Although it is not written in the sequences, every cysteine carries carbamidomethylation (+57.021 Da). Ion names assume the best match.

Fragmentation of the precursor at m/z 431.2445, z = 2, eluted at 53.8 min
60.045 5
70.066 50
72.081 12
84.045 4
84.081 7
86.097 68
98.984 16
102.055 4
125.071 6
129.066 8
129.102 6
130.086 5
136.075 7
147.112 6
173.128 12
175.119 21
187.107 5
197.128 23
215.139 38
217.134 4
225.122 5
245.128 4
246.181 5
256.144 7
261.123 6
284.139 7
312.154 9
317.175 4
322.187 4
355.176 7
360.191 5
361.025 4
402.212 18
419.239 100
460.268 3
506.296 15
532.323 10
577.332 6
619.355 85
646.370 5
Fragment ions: 60.045 imm S; 70.066 imm P; 84.045 imm E-H2O; 86.097 imm L/I; 102.055 a1; 175.119 y1; 215.139 a2; 217.134 PF-CO internal; 225.122 b2-H2O; 245.128 PF internal; 312.154 b3-H2O; 322.187 y2; 402.212 y3-NH3; 419.239 y3; 532.323 y4; 619.355 y5
Peptide: EISLPFR, near certain
Calculated mass: 860.4756 Da | Precursor mass error: -1.3 ppm | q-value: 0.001 | Observed mass: 860.474 Da

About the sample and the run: Sample organism: Schistosoma mansoni. The sample: material: esophageal fragment of adult worm; time: adult, 45 days after mouse infection. Proteolysis: trypsin. Acquired on Q Exactive HF.